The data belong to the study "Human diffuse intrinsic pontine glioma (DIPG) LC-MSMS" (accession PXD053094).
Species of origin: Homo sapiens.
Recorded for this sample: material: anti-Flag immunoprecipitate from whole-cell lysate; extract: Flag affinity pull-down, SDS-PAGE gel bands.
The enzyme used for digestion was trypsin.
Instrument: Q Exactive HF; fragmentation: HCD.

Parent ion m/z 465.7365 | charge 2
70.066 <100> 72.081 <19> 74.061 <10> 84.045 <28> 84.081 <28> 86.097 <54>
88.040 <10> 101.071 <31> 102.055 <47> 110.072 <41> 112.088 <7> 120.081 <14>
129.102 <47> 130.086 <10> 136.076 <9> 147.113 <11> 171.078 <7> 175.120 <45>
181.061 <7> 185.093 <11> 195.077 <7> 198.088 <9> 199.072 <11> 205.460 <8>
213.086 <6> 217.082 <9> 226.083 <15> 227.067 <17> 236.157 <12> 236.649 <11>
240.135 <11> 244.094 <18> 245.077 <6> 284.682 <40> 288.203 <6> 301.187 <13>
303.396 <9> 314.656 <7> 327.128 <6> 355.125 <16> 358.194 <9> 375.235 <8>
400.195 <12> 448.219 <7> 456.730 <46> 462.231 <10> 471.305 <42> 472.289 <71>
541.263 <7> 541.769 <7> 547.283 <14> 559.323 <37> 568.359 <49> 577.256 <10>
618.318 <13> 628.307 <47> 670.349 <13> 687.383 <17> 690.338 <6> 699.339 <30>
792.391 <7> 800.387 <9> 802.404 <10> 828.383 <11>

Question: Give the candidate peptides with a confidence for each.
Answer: QDQSPSLR [99%]

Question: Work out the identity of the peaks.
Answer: y1 = 175.120 | y2 = 288.203 | y3 = 375.235 | y4 = 472.289 | y4^2+ = 236.649 | y5 = 559.323 | y6 = 687.383 | y7 = 802.404 | b2 = 244.094 | y6-NH3 = 670.349 | b2-H2O = 226.083 | b2-NH3 = 227.067 | b3-NH3 = 355.125 | a1 = 101.071 | parent-H2O^2+ = 456.730 | SP internal = 185.093 | Imm-P = 70.066 | Imm-Q-NH3 = 84.045 | Imm-L/I = 86.097 | Imm-D = 88.040 | Imm-R-NH3 = 112.088

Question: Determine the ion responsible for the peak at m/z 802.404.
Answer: m/z 802.404 = y7; the last 7 residues (DQSPSLR), charge 1+.

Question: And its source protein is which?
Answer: Protein PMS2CL (PMS2CL, Q68D20), residues 14 to 21; number of other genes with the same peptide: 1.

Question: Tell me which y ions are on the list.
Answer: y1, y2, y3, y4, y5, y6 and y7.

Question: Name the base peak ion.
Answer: m/z 70.066: Imm-P, the immonium ion of proline.